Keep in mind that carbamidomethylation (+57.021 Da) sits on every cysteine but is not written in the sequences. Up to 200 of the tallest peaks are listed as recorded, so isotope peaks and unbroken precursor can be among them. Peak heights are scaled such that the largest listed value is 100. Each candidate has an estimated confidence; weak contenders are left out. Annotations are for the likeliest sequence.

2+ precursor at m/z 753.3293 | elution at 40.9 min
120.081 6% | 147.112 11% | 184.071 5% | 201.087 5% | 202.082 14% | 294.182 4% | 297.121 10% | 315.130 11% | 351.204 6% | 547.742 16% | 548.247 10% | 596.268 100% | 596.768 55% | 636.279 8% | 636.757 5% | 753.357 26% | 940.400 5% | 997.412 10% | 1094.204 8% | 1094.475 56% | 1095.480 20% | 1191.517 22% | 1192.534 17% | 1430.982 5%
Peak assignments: y11++ (596.268), y10 (1094.475), y11++ isotope (596.768), y11 (1191.517), y10 isotope (1095.480), y10++ (547.742), internal-SN (202.082), y1 (147.112), b3 (315.130), y9 (997.412), y10++ isotope (548.247), b3-H2O (297.121), y3 (351.204), imm F (120.081), y8 (940.400), b2 (201.087), internal-SN-H2O (184.071), y2 (294.182)
ID: [Acetyl]-ASNPPGPCCATGFK (99%)
Molecular formula: C63H96N18O21S2
Calculated mass: 1504.6439 Da
Explained intensity: 84%
Bond coverage: 8 of 13
Protein match: DNA, SC003 (AO090003000393, Q2ULI9)
Organism: Aspergillus oryzae
Observed mass: 1504.644 Da

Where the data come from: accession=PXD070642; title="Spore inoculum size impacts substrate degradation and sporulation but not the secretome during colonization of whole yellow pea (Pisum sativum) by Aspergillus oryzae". Organisms in this study: Lathyrus oleraceus and Aspergillus oryzae RIB40. Sample details: material: aqueous extract of colonized pea; time: 7 days; medium: whole yellow pea (solid-state fermentation). Digest: trypsin. Tandem mass spectra were obtained on Orbitrap Exploris 480.